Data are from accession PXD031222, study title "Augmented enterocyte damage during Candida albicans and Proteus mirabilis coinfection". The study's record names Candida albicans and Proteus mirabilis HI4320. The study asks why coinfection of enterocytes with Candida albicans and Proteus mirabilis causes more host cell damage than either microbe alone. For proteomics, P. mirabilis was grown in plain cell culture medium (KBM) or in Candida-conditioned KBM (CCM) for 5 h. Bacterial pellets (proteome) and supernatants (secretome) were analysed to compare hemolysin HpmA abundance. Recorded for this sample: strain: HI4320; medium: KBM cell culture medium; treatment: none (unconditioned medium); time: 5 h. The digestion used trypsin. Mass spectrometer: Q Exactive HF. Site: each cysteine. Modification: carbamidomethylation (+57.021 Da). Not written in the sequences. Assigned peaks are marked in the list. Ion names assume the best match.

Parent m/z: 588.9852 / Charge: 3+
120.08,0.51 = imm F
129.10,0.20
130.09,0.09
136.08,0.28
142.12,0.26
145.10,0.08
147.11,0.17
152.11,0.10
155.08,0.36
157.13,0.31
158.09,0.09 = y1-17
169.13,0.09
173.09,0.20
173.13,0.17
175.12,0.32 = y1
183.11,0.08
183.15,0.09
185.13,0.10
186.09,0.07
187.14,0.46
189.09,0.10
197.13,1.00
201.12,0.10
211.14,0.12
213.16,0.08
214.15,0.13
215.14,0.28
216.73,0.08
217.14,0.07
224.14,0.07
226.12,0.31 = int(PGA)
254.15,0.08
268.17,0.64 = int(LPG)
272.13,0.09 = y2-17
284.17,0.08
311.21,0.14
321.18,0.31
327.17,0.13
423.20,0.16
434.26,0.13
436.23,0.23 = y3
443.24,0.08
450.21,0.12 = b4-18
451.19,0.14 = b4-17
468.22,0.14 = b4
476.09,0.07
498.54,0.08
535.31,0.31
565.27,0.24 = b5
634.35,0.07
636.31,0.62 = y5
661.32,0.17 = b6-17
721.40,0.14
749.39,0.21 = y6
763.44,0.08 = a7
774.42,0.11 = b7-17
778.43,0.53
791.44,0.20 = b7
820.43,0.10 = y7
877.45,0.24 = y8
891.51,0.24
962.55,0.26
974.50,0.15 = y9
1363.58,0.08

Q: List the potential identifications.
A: QTTHPLLPGAIAEFNR
Confidence in the match: confident
Likely co-fragmented peptide: ITALGSVTISSK, charge 2, m/z 588.84; its peaks: y1 147.11, b2 215.14, y3 321.18, y5 535.31, y8 778.43, y9 891.51, y10 962.55